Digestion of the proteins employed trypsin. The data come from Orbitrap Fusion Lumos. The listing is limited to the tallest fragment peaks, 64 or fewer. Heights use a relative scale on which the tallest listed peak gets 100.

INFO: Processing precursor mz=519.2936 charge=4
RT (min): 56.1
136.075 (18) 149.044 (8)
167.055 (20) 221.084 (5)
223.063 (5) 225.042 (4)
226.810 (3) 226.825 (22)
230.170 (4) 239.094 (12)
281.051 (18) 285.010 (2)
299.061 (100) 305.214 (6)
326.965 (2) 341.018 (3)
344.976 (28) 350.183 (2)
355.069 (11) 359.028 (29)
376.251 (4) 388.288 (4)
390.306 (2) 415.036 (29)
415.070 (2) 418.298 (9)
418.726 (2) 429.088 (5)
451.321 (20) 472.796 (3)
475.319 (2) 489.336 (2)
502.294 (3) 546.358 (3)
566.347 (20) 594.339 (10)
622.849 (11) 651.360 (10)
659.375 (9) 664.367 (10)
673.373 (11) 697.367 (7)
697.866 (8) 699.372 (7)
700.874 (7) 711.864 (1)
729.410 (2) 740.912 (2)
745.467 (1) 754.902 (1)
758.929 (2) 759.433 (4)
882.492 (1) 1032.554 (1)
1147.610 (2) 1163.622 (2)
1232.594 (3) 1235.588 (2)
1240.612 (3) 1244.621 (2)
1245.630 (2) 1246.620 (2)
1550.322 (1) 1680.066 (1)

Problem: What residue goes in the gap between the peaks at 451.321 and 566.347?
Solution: The gap is 115.026, which matches aspartate (D), residue mass 115.027.

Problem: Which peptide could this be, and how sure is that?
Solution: (tmtpro)-ALGELRQDGTYDK(tmtpro)
ID confidence: very likely

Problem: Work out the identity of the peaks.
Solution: 136.075 (immonium Y); 305.214 (intact tag); 376.251 (b1); 451.321 (y1); 472.796 (b6^2); 489.336 (b2); 546.358 (b3); 566.347 (y2); 594.339 (b8^2); 622.849 (b9^2); 664.367 (b10-H2O^2); 673.373 (b10^2); 729.410 (y3); 754.902 (b11^2)

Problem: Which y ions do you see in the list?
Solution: y1, y2 and y3.

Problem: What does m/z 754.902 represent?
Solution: The ion b11^2 gives the peak at m/z 754.902; it corresponds to the first 11 residues (ALGELRQDGTY), charge 2+.

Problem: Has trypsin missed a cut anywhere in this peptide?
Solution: Count: 1. Location: after R6.